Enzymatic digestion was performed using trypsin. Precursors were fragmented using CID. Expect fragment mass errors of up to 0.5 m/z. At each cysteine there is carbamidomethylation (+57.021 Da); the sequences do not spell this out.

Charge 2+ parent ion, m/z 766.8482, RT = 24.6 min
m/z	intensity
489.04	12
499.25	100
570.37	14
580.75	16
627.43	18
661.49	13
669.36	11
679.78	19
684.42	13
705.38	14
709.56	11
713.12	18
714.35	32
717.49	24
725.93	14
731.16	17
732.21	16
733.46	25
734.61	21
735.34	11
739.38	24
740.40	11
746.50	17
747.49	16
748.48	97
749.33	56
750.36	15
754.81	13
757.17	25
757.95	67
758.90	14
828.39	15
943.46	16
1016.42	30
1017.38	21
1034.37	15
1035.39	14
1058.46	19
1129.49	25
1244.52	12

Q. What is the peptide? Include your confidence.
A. {"SSAGTADDNSGAPLGGR": "almost certain"}

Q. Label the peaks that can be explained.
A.
ion	m/z
y5	499.25
y6	570.37
y7	627.43
y15 2+	679.78
b8	705.38
y8	714.35
parent-H2O 2+	757.95
y9	828.39
y10	943.46
b12-H2O	1016.42
b12	1034.37
y11	1058.46
y12	1129.49
b14	1244.52

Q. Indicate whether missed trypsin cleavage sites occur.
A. Count: 0.